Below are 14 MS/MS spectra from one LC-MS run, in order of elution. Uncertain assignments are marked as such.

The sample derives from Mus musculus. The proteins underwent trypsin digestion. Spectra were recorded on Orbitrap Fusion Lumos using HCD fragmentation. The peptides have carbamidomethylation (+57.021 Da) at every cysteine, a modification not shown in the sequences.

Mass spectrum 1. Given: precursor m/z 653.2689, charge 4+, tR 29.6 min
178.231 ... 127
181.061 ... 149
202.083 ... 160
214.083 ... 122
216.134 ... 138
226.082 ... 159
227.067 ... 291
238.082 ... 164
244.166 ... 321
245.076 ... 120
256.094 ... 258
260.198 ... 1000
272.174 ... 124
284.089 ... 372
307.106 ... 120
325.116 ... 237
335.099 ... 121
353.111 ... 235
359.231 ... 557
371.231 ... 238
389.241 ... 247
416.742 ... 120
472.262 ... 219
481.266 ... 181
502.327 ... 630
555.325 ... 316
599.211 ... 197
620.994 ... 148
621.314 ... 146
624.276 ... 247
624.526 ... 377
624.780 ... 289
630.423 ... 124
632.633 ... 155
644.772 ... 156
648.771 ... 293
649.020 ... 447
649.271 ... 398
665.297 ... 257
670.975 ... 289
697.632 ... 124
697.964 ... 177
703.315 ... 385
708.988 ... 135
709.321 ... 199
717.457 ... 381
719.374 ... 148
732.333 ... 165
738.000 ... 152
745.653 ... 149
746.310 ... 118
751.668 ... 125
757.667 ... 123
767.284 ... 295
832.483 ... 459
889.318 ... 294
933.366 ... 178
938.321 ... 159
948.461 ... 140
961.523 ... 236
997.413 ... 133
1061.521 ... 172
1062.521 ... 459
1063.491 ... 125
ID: QN(+0.98)GSNDS(+79.97)DRYSDNDEDSKIELK
Est. probability: 85%
Peak annotations:
202.083,internal SN
216.134,internal SK
226.082,b2-H2O
227.067,b2-NH3
245.076,internal DE
260.198,y2
284.089,b3-NH3
359.231,y6(2+)
371.231,y3-H2O
389.241,y3
416.742,y7(2+)
472.262,y8-H2O(2+)
481.266,y8(2+)
502.327,y4
599.211,b6-H2O
630.423,y5
648.771,precursor-H2O(4+)
649.020,precursor-NH3(4+)
649.271,precursor-NH3(4+) iso1
665.297,y16(3+)
717.457,y6
832.483,y7
961.523,y8
997.413,y16(2+)

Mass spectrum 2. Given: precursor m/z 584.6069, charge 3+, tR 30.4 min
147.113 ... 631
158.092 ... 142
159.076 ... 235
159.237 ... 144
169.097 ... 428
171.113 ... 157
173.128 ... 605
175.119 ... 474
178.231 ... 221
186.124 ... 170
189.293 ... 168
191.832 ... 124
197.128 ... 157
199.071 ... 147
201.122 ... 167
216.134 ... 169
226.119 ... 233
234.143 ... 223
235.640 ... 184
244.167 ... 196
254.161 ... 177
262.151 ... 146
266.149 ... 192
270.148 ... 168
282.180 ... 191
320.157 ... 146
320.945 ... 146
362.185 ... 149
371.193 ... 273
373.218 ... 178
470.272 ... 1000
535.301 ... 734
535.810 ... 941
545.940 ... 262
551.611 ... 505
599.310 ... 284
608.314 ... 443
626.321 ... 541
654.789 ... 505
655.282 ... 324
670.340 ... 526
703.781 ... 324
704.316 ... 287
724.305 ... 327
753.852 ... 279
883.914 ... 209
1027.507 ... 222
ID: GTPALTSEAAQSS(+79.97)PPTR as its M+1 isotope
Est. probability: 75%
Next best: GTPALTSEAAQS(+79.97)SPPTR as its M+1 isotope, 5%
Same sequence; the site is what is uncertain.
Peak annotations (top candidate):
158.092,y1-NH3
159.076,b2
175.119,y1
235.640,y4(2+)
270.148,y5-H3PO4(2+)
282.180,internal PAL
373.218,y3
470.272,y4
551.611,precursor-H3PO4(3+)
626.321,y6-H3PO4
704.316,y13-NH3(2+)
724.305,y6
1027.507,b11

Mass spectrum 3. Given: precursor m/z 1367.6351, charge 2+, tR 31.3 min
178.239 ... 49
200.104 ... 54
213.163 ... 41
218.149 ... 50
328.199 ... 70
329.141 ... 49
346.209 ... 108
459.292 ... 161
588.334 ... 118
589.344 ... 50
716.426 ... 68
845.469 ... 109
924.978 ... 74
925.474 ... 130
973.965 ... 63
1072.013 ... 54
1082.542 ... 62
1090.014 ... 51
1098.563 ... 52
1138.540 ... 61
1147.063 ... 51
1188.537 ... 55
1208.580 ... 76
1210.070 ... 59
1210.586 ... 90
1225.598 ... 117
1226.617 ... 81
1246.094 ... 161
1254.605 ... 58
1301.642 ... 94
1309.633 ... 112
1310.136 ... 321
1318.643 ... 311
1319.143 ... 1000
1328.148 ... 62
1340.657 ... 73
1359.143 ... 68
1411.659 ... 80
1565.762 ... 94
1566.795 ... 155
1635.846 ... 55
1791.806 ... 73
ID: GS(+79.97)AQESLDTISPKN(+0.98)QHDEKELQAK
Est. probability: 85%
Peak annotations:
218.149,y2
328.199,y3-H2O
346.209,y3
459.292,y4
588.334,y5
716.426,y6
845.469,y7
924.978,y16-H2O(2+)
925.474,y16-NH3(2+)
1082.542,y19-H2O(2+)
1147.063,y20-H2O(2+)
1208.580,y10-NH3
1210.070,b22-H3PO4(2+)
1225.598,y10
1318.643,precursor-H3PO4(2+)
1340.657,y11
1359.143,precursor-NH3(2+)
1411.659,b14-H3PO4
1565.762,y13
1791.806,b17-H3PO4

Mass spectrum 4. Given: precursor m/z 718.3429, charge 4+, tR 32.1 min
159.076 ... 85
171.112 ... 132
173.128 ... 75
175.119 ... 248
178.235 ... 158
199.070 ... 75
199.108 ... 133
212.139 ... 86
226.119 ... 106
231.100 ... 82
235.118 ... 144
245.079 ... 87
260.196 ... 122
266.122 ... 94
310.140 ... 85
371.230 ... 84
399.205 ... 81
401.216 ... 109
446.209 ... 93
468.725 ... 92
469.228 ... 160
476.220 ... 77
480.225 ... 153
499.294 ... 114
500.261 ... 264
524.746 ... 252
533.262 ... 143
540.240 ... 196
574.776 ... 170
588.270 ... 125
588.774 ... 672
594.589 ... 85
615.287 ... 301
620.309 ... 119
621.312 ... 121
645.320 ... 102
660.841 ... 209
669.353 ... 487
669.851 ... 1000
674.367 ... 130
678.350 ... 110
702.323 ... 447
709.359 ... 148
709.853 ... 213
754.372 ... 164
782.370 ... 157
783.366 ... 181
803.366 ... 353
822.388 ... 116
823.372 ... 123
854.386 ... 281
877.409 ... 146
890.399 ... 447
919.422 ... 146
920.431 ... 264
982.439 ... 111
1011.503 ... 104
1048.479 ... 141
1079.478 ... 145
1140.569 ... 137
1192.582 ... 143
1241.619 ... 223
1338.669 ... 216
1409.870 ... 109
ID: SASPHPHLNKS(+79.97)QSLTNSLSTSDTSHR as its M+1 isotope
Est. probability: 30%
Next best: SASPHPHLNKSQS(+79.97)LTNSLSTSDTSHR as its M+1 isotope, 20%; SAS(+79.97)PHPHLNKSQSLTNSLSTSDTSHR as its M+1 isotope, 20%; SASPHPHLNKSQSLT(+79.97)NSLSTSDTSHR as its M+1 isotope, 5%
Same sequence; the site is what is uncertain.
Peak annotations (top candidate):
159.076,b2
175.119,y1
399.205,y3
480.225,b5
500.261,y4
615.287,y5
702.323,y6
709.853,y13(2+)
803.366,y7
890.399,y8

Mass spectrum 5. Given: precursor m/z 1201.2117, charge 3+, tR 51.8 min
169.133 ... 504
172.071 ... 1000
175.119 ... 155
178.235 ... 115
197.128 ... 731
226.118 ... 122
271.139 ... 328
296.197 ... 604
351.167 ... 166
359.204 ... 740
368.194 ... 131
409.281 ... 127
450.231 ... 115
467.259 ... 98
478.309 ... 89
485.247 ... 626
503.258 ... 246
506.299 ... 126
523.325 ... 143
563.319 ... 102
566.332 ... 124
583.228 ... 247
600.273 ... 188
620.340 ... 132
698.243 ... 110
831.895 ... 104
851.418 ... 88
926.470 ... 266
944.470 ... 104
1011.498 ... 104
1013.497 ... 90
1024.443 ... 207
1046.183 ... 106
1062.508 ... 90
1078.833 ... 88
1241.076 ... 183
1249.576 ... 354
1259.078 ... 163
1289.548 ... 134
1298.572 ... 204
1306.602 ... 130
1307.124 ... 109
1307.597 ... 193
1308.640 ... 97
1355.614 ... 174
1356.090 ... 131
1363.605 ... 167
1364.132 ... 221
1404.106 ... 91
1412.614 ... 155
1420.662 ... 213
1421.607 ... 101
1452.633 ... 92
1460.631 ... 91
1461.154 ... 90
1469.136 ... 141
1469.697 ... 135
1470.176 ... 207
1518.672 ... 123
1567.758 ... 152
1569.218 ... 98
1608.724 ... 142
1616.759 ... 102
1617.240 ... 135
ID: GNVPVVLNNPYSENEQSPAS(+79.97)GKQSPTKN(+0.98)GS(+79.97)PSR as its M+1 isotope
Est. probability: 90%
Peak annotations:
169.133,internal VP-CO
172.071,b2
175.119,y1
197.128,internal VP
271.139,b3
296.197,internal VPV
351.167,b4-NH3
359.204,y3
368.194,b4
409.281,internal PVVL
450.231,b5-NH3
467.259,b5
485.247,y5-H3PO4
523.325,internal PVVLN
566.332,b6
583.228,y5
600.273,y6-H3PO4
698.243,y6
926.470,y9-H3PO4
1013.497,y10-H3PO4
1024.443,y9
1298.572,y24-H3PO4(2+)
1412.614,y26-H3PO4(2+)
1469.136,y27-H3PO4(2+)
1518.672,y28-H3PO4(2+)
1616.759,y30-H3PO4(2+)

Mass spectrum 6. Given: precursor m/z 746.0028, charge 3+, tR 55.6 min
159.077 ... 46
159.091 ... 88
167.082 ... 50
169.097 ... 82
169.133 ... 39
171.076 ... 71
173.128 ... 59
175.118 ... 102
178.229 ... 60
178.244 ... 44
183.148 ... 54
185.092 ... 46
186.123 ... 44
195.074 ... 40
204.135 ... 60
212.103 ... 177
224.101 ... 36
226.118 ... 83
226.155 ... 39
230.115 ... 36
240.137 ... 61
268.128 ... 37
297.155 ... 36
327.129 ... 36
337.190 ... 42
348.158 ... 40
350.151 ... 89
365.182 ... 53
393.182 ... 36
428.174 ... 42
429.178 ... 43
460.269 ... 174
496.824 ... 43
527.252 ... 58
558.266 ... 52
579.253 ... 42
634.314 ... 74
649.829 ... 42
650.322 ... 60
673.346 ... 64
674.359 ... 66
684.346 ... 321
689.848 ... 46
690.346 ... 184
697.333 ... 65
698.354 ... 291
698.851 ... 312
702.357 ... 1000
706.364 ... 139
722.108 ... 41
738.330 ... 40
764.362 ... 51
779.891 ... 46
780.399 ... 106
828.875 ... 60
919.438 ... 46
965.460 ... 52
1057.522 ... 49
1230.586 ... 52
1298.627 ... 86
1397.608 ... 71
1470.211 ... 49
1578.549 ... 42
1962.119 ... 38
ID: GTAYWYPPGSAARS(+79.97)PPYEGK as its M+1 isotope
Est. probability: 85%
Next best: GTAYWYPPGS(+79.97)AARSPPYEGK as its M+1 isotope, 10%
Same sequence; the site is what is uncertain.
Peak annotations (top candidate):
159.077,b2
159.091,W immonium
186.123,y2-H2O
204.135,y2
212.103,b3-H2O
230.115,b3
297.155,y5(2+)
365.182,a4
393.182,b4
429.178,y7(2+)
579.253,b5
649.829,y13-H3PO4(2+)
690.346,y6
698.354,y14-H3PO4(2+)
698.851,y14-H3PO4(2+) iso1
738.330,y14-H2O(2+)
779.891,y15-H3PO4(2+)
780.399,y15-H3PO4(2+) iso1
828.875,y15(2+)

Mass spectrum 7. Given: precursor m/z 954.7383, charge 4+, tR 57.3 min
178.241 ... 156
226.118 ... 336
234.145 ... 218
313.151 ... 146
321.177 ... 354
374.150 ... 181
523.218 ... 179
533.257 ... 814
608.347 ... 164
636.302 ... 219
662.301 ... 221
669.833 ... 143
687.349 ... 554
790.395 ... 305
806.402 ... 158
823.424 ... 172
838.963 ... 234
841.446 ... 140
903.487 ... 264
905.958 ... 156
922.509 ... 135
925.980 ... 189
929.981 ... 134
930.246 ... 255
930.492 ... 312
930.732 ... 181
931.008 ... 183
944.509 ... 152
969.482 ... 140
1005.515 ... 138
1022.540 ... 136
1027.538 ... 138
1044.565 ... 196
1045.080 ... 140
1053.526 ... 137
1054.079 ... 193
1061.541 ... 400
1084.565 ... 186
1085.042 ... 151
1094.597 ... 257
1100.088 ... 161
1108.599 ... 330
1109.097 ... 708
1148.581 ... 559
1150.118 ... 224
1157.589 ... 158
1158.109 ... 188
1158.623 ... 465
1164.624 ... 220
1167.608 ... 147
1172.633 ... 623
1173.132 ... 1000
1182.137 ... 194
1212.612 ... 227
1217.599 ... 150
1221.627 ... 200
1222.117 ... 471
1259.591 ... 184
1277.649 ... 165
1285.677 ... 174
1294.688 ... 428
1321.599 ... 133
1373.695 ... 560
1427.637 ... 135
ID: MNQLLS(+79.97)RTPALSPQRPLTTQQPQSGTLKEPDSSK as its M+1 isotope
Est. probability: 80%
Next best: MNQLLSRTPALS(+79.97)PQRPLTTQQPQSGTLKEPDSSK as its M+1 isotope, 5%
Same sequence; the site is what is uncertain.
Peak annotations (top candidate):
226.118,internal PQ
234.145,y2
313.151,internal SPQ
321.177,y3
374.150,b3
533.257,y5
662.301,y6
687.349,y13(2+)
790.395,y7
806.402,y15-H2O(2+)
903.487,y8
1044.565,b19-H3PO4(2+)
1061.541,y10
1084.565,b19-H2O(2+)
1085.042,b19-NH3(2+)
1108.599,b20-H3PO4(2+)
1109.097,b20-H3PO4(2+) iso1
1148.581,y11
1157.589,b20(2+)
1172.633,b21-H3PO4(2+)
1173.132,b21-H3PO4(2+) iso1
1212.612,b21-H2O(2+)
1221.627,b21(2+)
1294.688,b12-H3PO4
1373.695,y13

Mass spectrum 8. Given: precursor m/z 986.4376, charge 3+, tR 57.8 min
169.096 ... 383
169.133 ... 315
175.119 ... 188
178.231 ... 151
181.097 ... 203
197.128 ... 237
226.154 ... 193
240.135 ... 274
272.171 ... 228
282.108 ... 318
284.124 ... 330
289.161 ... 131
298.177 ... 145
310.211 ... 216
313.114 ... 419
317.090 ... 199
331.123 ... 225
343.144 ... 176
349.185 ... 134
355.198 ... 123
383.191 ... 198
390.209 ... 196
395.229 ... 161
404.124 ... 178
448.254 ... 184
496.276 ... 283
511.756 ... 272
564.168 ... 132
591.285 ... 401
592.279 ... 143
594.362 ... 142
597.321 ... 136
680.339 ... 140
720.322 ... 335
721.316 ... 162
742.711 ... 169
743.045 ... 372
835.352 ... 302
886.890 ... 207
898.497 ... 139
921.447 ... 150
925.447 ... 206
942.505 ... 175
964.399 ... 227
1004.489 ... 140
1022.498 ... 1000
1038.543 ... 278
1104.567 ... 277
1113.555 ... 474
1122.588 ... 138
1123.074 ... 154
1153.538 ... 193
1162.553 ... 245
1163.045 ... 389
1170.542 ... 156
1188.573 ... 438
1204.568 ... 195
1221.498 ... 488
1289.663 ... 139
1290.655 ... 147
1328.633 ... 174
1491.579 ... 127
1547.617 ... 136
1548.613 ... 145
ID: SSCSLPPSLTTSTLAS(+79.97)PS(+79.97)PPSSGHSTPR as its M+1 isotope
Est. probability: 70%
Peak annotations:
175.119,y1
272.171,y2
298.177,internal SLP
317.090,b3-H2O
395.229,internal SLPP
404.124,b4-H2O
496.276,internal PPSLT
511.756,y10(2+)
597.321,internal PPSLTT
925.447,y9
1004.489,y10-H2O
1022.498,y10
1162.553,y23-H3PO4(2+)
1163.045,y23-H3PO4(2+) iso1
1188.573,y12-H3PO4

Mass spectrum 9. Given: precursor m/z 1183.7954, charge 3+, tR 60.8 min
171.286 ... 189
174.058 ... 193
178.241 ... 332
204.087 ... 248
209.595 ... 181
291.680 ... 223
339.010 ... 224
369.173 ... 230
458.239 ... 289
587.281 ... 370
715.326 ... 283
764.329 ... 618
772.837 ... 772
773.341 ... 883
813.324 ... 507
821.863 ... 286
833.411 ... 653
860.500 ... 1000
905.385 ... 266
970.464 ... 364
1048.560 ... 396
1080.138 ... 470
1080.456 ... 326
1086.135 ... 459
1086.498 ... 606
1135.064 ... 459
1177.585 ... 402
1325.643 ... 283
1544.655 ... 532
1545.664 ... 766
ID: SVRDEVFHTDQDDPS(+79.97)S(+79.97)S(+79.97)DDEGMPYTRPVK
Est. probability: 85%
Peak annotations:
458.239,b4
587.281,b5
715.326,b12(2+)
764.329,b13-NH3(2+)
772.837,b13(2+)
773.341,b13(2+) iso1
833.411,b7
860.500,y7
970.464,b8
1048.560,y9
1177.585,y10
1544.655,b13
1545.664,b13 iso1

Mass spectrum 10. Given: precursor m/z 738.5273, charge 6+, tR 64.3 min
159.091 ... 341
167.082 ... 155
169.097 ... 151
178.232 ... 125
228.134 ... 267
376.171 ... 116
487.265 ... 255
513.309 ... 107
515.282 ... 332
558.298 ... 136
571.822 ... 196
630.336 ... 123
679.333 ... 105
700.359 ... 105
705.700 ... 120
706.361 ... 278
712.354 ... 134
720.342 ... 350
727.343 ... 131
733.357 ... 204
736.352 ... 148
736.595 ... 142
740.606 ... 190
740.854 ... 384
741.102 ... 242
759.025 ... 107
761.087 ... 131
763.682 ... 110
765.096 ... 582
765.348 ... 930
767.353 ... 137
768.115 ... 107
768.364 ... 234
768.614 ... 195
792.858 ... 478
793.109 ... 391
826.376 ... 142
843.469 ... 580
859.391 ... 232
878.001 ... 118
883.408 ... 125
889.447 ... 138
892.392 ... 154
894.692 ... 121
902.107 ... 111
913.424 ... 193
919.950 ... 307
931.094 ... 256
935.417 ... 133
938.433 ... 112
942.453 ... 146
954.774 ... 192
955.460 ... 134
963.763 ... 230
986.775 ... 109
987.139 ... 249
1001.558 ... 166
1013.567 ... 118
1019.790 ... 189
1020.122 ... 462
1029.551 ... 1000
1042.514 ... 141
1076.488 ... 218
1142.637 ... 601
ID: LIRPEYAWIVQPASGAVSDRPGAS(+79.97)PKRNHDGECTAAPTNR as its M+1 isotope
Est. probability: 25%
Next best: LIRPEYAWIVQPAS(+79.97)GAVSDRPGASPKRNHDGECTAAPTNR as its M+1 isotope, 10%; LIRPEYAWIVQPASGAVS(+79.97)DRPGASPKRNHDGECTAAPTNR as its M+1 isotope, 10%; LIRPEYAWIVQPAS(+79.97)GAVSDRPGASPKRN(+0.98)HDGECTAAPTNR, 5%
Peak annotations (top candidate):
159.091,W immonium
228.134,internal GAV
487.265,y4
515.282,b8(2+)
558.298,y5
571.822,b9(2+)
843.469,b7
1001.558,a8
1029.551,b8
1076.488,y10
1142.637,b9

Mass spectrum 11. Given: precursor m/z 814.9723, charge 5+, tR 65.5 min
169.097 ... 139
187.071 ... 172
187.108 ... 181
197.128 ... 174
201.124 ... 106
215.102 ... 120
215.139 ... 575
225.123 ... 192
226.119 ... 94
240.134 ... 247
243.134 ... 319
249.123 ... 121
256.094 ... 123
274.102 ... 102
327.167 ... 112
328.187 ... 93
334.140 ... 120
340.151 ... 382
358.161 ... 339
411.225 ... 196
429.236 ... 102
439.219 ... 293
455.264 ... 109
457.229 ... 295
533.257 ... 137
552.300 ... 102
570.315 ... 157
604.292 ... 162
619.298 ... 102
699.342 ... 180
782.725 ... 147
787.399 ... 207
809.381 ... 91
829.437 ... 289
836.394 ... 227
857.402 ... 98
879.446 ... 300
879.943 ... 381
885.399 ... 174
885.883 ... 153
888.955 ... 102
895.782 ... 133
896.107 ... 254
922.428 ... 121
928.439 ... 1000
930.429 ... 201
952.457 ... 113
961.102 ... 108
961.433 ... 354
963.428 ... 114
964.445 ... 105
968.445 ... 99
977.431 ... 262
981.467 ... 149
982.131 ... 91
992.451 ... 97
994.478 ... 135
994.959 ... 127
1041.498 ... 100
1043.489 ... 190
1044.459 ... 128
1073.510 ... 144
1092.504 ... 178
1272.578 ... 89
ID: EIDVLEFGESAPAASKEN(+0.98)SAAPSPGRPQS(+79.97)AS(+79.97)PAKEEQK
Est. probability: 55%
Next best: EIDVLEFGESAPAASKENSAAPSPGRPQS(+79.97)AS(+79.97)PAKEEQK as its M+1 isotope, 30%
Deamidation and a 13C precursor both add about 1 Da.
Peak annotations (top candidate):
169.097,internal AP
187.071,internal GE
187.108,internal DV-CO
215.102,internal DV
215.139,a2
225.123,b2-H2O
226.119,internal PQ
240.134,internal APA
243.134,b2
256.094,internal GES-H2O
274.102,internal GES
327.167,internal SAPA
328.187,internal IDV
334.140,internal EFG
340.151,b3-H2O
358.161,b3
429.236,a4
439.219,b4-H2O
455.264,internal PAASK
457.229,b4
533.257,y4
552.300,b5-H2O
570.315,b5
829.437,y7
836.394,y15-H3PO4(2+)
885.399,y15(2+)
928.439,y17-H3PO4(2+)
961.102,y27(3+)
961.433,y27(3+) iso1
977.431,y17(2+)
1272.578,y24-H3PO4(2+)

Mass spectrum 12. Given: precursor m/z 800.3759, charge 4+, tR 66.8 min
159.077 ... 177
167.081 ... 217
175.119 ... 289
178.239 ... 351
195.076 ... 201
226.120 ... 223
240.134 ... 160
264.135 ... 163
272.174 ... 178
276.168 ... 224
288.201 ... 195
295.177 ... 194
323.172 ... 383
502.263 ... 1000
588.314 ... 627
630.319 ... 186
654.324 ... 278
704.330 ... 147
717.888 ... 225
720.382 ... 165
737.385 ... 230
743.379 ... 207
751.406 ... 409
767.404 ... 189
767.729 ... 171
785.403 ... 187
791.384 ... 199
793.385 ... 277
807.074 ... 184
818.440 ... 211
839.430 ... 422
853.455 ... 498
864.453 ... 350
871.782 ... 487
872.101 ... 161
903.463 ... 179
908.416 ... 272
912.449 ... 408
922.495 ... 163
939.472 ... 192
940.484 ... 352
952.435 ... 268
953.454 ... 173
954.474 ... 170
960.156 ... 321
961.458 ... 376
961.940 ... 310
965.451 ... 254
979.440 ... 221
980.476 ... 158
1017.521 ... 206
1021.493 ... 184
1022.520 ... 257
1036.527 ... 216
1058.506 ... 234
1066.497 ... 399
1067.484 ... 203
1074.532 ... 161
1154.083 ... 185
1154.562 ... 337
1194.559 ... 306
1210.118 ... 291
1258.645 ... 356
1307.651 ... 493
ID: ETDRLINSELGS(+79.97)PSRADPLSADYQPETR as its M+1 isotope
Est. probability: 40%
Next best: ET(+79.97)DRLINSELGSPSRADPLSADYQPETR as its M+1 isotope, 35%; ETDRLINS(+79.97)ELGSPSRADPLSADYQPETR as its M+1 isotope, 10%; ETDRLINSELGSPS(+79.97)RADPLSADYQPETR as its M+1 isotope, 5%
Same sequence; the site is what is uncertain.
Peak annotations (top candidate):
175.119,y1
276.168,y2
502.263,y4
630.319,y5
793.385,y6
908.416,y7
912.449,b8-NH3
952.435,b17-H2O(2+)
979.440,y8
1017.521,b19-H3PO4(2+)
1021.493,y19-H3PO4(2+)
1058.506,b9
1066.497,y9
1154.083,b22-H3PO4(2+)
1154.562,b10-NH3
1194.559,b22-NH3(2+)

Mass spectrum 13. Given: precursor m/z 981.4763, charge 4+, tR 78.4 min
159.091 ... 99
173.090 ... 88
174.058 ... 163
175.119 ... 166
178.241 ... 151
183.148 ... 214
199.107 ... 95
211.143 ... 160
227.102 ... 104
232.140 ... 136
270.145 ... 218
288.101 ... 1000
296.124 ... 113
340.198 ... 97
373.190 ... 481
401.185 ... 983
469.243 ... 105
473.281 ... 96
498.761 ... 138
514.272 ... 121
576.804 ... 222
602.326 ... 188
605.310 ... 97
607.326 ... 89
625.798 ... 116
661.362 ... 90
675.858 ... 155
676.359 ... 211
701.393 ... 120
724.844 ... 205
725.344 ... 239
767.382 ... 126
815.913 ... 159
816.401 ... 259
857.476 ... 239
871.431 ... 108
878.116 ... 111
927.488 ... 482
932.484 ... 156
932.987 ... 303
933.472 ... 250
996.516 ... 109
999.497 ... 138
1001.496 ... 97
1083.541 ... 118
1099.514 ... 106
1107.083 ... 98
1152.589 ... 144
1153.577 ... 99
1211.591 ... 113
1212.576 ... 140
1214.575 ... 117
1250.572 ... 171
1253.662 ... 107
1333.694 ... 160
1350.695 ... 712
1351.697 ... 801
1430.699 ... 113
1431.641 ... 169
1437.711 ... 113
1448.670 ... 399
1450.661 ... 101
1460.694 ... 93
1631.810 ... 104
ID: TAPLPPAGQATTFQMTLN(+0.98)GKPAPPPQSQS(+79.97)PEVEQLGR
Est. probability: 65%
Next best: TAPLPPAGQATTFQMTLNGKPAPPPQSQ(+0.98)S(+79.97)PEVEQLGR, 10%; TAPLPPAGQATTFQMTLNGKPAPPPQSQS(+79.97)PEVEQLGR as its M+1 isotope, 5%
Deamidation and a 13C precursor both add about 1 Da.
Peak annotations (top candidate):
173.090,b2
175.119,y1
232.140,y2
270.145,b3
473.281,y4
498.761,y9-H3PO4(2+)
602.326,y5
701.393,y6
767.382,y14-H3PO4(2+)
815.913,y15-H3PO4(2+)
927.488,y8
996.516,y9-H3PO4
1211.591,y11-H3PO4
1253.662,b13

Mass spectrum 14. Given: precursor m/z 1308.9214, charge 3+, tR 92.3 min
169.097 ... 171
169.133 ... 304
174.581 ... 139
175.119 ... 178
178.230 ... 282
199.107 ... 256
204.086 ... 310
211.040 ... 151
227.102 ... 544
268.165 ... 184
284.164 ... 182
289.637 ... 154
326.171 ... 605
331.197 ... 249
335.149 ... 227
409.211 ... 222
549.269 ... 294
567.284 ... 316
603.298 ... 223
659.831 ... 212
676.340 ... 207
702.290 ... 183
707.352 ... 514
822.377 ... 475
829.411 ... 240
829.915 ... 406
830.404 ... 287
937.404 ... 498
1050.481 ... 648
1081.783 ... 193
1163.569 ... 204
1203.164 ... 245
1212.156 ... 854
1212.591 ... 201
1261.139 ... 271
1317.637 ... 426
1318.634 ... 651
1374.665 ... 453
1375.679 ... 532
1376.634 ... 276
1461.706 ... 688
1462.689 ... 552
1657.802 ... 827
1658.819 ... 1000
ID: LAS(+79.97)PSGS(+79.97)TSS(+79.97)GLEVVAPEVTSAPVSGPGILDDSATICR
Est. probability: 10%
Next best: LAS(+79.97)PS(+79.97)GSTSS(+79.97)GLEVVAPEVTSAPVSGPGILDDSATICR, 10%; LAS(+79.97)PS(+79.97)GS(+79.97)TSSGLEVVAPEVTSAPVSGPGILDDSATICR, 10%; LAS(+79.97)PS(+79.97)GSTS(+79.97)SGLEVVAPEVTSAPVSGPGILDDSATICR, 10%
Same sequence; the site is what is uncertain.
Peak annotations (top candidate):
175.119,y1
268.165,internal VAP
326.171,internal PEV
335.149,y2
603.298,y5-NH3
707.352,y6
822.377,y7
829.411,y16(2+)
829.915,y16(2+) iso1
937.404,y8
1050.481,y9
1163.569,y10
1317.637,y12
1318.634,y12 iso1
1374.665,y13
1375.679,y13 iso1
1461.706,y14
1657.802,y16
1658.819,y16 iso1